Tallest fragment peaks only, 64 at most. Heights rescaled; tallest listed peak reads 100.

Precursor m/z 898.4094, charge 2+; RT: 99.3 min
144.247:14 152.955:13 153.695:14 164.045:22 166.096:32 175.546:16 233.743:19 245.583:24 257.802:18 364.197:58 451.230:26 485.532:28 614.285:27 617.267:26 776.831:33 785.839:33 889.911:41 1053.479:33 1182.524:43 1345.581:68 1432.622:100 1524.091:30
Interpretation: [+27.9949]-VVHSYEELEENYTR 0.40
Fragment matches: 364.197 = b3; 451.230 = b4; 614.285 = b5; 776.831 = y12-NH3++; 1053.479 = y8; 1182.524 = y9; 1345.581 = y10; 1432.622 = y11

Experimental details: Sample from Homo sapiens. Sample conditions: material: cell line lysate, R-catcher-enriched proteins; treatment: R-catcher pull-down (N-terminal arginylation binder); extract: whole-protein tryptic digest, high-pH RPLC fractionated; fraction: high-pH fraction 04. Digestion protease: trypsin. The peptide ions were fragmented by HCD; the mass spectrometer was Q Exactive.